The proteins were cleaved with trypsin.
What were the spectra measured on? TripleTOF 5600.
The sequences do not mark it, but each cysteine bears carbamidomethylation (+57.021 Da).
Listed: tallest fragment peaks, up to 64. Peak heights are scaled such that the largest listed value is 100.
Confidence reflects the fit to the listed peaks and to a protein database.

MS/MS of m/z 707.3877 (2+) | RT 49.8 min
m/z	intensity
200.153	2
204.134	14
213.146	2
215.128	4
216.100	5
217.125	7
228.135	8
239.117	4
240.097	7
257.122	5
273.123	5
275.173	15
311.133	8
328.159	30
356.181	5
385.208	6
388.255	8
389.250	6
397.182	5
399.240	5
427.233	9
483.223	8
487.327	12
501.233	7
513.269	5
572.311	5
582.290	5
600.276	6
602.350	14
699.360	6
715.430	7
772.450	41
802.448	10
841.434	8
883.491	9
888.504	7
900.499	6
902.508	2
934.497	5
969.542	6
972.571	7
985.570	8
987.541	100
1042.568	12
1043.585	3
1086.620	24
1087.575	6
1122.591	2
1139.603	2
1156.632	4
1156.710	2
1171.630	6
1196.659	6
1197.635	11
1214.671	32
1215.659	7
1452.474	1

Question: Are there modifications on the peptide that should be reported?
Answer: No modification to report.

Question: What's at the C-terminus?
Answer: Lysine, written K.

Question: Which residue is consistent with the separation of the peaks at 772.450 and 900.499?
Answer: The residue matching the gap of 128.049 is glutamine (Q), residue mass 128.059.

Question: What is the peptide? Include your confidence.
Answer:
* AQQVSQGLDVLAGK (confidence 0.99)

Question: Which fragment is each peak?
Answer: y2 (204.134) | int(QV) (228.135) | int(QQ) (257.122) | y3 (275.173) | b3-NH3 (311.133) | b3 (328.159) | int(GLDV) (385.208) | y4 (388.255) | b4 (427.233) | y5 (487.327) | y6 (602.350) | y7 (715.430) | y8 (772.450) | y9-NH3 (883.491) | y9 (900.499) | y10-H2O (969.542) | y10 (987.541) | y11 (1086.620) | b11-NH3 (1122.591) | b11 (1139.603) | y12-H2O (1196.659) | y12-NH3 (1197.635) | y12 (1214.671)

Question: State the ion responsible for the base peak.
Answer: At m/z 987.541 the ion is y10, which denotes the last 10 residues (SQGLDVLAGK), charge 1+.

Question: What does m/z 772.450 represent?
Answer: What appears at m/z 772.450 is y8, namely the last 8 residues (GLDVLAGK), charge 1+.

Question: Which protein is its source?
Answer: Vinculin (A0A8C7UVC0), residues 353 to 366 (shared; other genes: 5).